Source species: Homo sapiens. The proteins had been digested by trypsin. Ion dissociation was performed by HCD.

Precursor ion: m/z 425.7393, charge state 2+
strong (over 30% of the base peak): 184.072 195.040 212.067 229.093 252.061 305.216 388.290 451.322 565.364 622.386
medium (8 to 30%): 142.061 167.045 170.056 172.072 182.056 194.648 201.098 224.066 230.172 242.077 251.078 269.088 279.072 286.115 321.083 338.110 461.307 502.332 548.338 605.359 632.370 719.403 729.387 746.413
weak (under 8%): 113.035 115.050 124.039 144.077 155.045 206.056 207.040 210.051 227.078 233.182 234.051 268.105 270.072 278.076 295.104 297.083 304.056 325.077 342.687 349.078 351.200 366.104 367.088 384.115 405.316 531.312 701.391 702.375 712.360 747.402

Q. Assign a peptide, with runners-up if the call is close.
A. GGGGGGGK[+304.2071] (0.95)

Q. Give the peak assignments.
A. b2 = 115.05; a3 = 144.08; b3 = 172.07; a4 = 201.10; b4 = 229.09; b5-H2O = 268.11; b5 = 286.12; tag ion = 305.22; y1 = 451.32; y3-NH3 = 548.34; y3 = 565.36; y4-NH3 = 605.36; y4 = 622.39; y6-NH3 = 719.40

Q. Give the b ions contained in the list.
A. b2, b3, b4 and b5.

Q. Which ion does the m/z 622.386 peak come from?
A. The m/z 622.386 peak is y4, meaning the last 4 residues (GGGK), charge 1+.